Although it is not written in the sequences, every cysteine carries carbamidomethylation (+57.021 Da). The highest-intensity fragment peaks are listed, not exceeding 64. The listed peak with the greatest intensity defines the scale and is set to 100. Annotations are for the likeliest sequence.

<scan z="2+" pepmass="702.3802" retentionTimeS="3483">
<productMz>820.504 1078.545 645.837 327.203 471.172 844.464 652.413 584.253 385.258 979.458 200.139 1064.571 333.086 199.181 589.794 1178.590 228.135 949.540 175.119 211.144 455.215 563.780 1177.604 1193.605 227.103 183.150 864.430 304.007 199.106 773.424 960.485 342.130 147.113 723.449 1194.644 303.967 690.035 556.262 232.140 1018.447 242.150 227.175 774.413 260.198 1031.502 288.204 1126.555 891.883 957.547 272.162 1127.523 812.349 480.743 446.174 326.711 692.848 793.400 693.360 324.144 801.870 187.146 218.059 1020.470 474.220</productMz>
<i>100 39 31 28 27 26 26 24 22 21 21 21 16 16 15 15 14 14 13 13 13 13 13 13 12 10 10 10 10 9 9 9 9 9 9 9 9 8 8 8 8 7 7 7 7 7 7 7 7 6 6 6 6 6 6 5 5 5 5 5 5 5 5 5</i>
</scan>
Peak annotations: 820.50 (y8+), 645.84 (y12++), 471.17 (int(PEDE)), 652.41 (y6+), 584.25 (b5+), 385.26 (y3+), 1064.57 (y10+), 949.54 (y9+), 175.12 (y1+), 211.14 (b2+), 455.22 (b4+), 1193.61 (y11+), 183.15 (a2+), 342.13 (int(PED)), 723.45 (y7+), 556.26 (a5+), 288.20 (y2+), 326.71 (y6++)
Likeliest peptide: LPEDEPAPAVPLR
Est. probability: 99%
Precursor mass error: +0.2 ppm; Matched intensity: 43%

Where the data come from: Organism of origin: Bos taurus. The study asks how a high versus moderate plane of nutrition from 2 to 12 weeks of age affects the proteome of the hypothalamic arcuate nucleus in dairy bull calves, in the context of earlier reproductive development. Arcuate nucleus tissue was collected at 12 weeks of age from calves in both diet groups and analysed by label-free proteomics, alongside miRNA and mRNA sequencing. Sample details: material: hypothalamic arcuate nucleus. The digesting enzyme was trypsin. Fragmentation by HCD; spectra measured on Q Exactive HF.